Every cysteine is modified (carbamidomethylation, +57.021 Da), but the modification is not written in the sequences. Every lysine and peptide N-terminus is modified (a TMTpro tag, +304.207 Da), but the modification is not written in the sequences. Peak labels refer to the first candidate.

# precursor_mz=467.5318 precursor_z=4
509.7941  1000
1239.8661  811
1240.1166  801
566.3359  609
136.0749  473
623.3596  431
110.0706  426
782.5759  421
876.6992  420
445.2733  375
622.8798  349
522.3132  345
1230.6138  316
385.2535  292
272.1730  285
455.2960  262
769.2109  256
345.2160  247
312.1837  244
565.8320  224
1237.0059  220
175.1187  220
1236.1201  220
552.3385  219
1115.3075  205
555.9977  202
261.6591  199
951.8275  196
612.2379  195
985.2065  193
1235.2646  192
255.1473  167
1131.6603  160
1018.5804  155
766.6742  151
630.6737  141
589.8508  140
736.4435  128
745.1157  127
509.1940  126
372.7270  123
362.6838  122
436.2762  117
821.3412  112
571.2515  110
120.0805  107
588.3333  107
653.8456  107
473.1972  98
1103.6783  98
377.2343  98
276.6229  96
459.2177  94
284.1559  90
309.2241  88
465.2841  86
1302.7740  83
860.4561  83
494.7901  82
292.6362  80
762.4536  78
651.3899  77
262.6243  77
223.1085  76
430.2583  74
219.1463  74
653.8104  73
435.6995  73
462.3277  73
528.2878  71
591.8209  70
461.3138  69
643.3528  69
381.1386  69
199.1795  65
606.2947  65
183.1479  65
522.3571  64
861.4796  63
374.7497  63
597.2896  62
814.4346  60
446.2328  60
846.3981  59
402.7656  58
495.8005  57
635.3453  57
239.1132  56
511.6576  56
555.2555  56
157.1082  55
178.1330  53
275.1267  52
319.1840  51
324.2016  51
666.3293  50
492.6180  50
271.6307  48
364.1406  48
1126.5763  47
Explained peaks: [(175.1187, "y1"), (272.1730, "y2"), (385.2535, "y3"), (522.3132, "y4"), (261.6591, "y4 2+"), (623.3596, "y5"), (312.1837, "y5 2+"), (736.4435, "y6"), (589.8508, "y10 2+"), (461.3138, "b1"), (345.2160, "b3 2+"), (445.2733, "b5 2+"), (1018.5804, "b6"), (509.7941, "b6 2+"), (1131.6603, "b7"), (566.3359, "b7 2+"), (622.8798, "b8 2+"), (157.1082, "y1-H2O"), (255.1473, "y2-NH3"), (110.0706, "imm. H")]
Interpretation: RLDLSELLTHIPR
Est. probability: 99%
Calculated monoisotopic mass: 1866.1012 Da; Mass error: -1.6 ppm; Explained intensity: 35%; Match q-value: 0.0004; From protein: Headcase protein homolog (HECA, Q9UBI9); Order not shown by the fragments: L2-D3, L4-S5

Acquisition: Sample: Homo sapiens. Cleavage enzyme: trypsin. Instrument: Orbitrap Astral; fragmentation: HCD.